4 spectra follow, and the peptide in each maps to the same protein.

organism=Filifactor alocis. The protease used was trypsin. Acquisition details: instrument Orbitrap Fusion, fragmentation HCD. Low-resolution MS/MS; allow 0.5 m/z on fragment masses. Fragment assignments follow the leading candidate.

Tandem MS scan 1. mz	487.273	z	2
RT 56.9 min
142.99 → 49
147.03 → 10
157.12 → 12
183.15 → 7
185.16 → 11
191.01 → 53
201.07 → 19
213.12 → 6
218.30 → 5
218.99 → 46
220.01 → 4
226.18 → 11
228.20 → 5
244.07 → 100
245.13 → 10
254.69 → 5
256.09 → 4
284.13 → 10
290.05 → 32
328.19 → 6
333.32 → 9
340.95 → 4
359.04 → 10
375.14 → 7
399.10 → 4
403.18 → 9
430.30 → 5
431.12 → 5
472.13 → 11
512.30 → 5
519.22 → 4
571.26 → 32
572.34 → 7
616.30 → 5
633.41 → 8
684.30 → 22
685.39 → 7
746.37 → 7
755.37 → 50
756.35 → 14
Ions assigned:
147.03 y1 +K
244.07 y2 +P
359.04 y3 +D
472.13 y4 +I
571.26 y5 +V
684.30 y6 +I
755.37 y7 +A
218.99 b2 +SM
290.05 b3 +A
403.18 b4 +I
201.07 b2-18
191.01 a2
375.14 a4
572.34 y5 13C
685.39 y6 13C
756.35 y7 13C
Candidates, best first:
1. SMAIVIDPK, 0.99

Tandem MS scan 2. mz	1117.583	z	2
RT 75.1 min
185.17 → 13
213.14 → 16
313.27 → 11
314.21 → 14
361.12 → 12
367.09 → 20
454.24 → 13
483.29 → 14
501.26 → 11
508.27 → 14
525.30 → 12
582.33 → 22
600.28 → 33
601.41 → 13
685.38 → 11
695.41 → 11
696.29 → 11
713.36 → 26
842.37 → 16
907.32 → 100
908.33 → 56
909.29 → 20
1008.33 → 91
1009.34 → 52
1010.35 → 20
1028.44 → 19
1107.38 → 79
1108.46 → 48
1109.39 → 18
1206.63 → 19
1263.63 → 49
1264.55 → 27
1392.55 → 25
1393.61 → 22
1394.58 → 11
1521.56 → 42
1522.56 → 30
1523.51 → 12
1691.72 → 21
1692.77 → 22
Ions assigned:
361.12 y3 +VDK
508.27 y4 +F
907.32 y8
1008.33 y9 +T
1107.38 y10 +V
1206.63 y11 +V
1263.63 y12 +G
1392.55 y13 +E
1521.56 y14 +E
1691.72 y16 +GI
213.14 b2 +VI
314.21 b3 +T
600.28 b7
713.36 b8 +I
842.37 b9 +E
1028.44 b11 +EG
367.09 b4-18
454.24 b5-18
525.30 b6-18
582.33 b7-18
695.41 b8-18
185.17 a2
685.38 a8
601.41 b7 13C
908.33 y8 13C
1009.34 y9 13C
1264.55 y12 13C
1393.61 y13 13C
1522.56 y14 13C
1692.77 y16 13C
Candidates, best first:
1. VITASAGIEEGVVTPNSTFVDK, 0.99

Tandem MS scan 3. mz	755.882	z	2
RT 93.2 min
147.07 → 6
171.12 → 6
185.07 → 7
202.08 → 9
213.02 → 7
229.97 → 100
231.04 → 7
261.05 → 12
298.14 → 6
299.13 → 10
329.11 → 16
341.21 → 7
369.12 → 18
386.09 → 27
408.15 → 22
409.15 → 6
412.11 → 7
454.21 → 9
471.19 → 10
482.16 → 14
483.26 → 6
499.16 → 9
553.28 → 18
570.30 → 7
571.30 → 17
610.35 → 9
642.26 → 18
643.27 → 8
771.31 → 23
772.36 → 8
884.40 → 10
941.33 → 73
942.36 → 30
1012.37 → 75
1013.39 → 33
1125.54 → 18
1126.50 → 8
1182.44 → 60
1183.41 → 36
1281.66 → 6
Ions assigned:
147.07 y1 +K
261.05 y2 +N
408.15 y3 +F
571.30 y4 +Y
642.26 y5 +A
771.31 y6 +E
884.40 y7 +I
941.33 y8 +G
1012.37 y9 +A
1125.54 y10 +L
1182.44 y11 +G
1281.66 y12 +V
229.97 b2 +DN
329.11 b3 +V
386.09 b4 +G
499.16 b5 +L
570.30 b6 +A
213.02 b2-17
369.12 b4-17
482.16 b5-17
610.35 b7-17
202.08 a2
471.19 a5 or y8(2+)
553.28 b6-17 or y4-18
409.15 y3 13C
643.27 y5 13C
772.36 y6 13C
942.36 y8 13C
1013.39 y9 13C
1126.50 y10 13C
1183.41 y11 13C
Candidates, best first:
1. DNVGLAGIEAYFNK, 0.99

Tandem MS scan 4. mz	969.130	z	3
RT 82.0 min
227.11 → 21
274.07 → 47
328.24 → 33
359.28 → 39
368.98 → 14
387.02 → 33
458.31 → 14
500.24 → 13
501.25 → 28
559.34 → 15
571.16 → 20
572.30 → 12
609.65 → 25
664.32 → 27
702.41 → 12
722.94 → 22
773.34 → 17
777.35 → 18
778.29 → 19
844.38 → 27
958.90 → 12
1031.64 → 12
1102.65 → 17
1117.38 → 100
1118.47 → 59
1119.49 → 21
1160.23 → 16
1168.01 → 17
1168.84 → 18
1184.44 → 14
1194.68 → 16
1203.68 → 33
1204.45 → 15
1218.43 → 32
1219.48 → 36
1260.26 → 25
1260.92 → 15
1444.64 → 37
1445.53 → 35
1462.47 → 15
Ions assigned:
501.25 y3 +YYR
664.32 y4 +Y
777.35 y5 +L
1117.38 y8 +PNE
559.34 y8(2+)
1218.43 y9 +T
609.65 y9(2+)
1444.64 y11 +PE
1031.64 y16(2+)
1102.65 y18(2+) +AA
1168.01 y19(2+) +M
1203.68 y20(2+) +A
1260.26 y21(2+) +L
274.07 b3 +TGD
387.02 b4 +I
500.24 b5 +L
571.16 b6 +A
702.41 b7 +M
773.34 b8 +A
1184.44 b12
722.94 y11(2+) or b14-17(2+)
844.38 b9 or b16(2+)
958.90 y15-17(2+) or y15-18(2+)
1194.68 y20-18(2+) or b22-17(2+)
1118.47 y8 13C
1445.53 y11 13C
Candidates, best first:
1. TGDILAMAAKPDYNPETPNELYYYR, 0.99

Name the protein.
Stage V sporulation protein D (HMPREF0389_00303, D6GRU7).

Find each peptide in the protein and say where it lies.
DNVGLAGIEAYFNK (185-198), SMAIVIDPK (262-270), TGDILAMAAKPDYNPETPNELYYYR (271-295), VITASAGIEEGVVTPNSTFVDK (334-355).

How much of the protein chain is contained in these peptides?
70 of 795 amino acid residues (9%).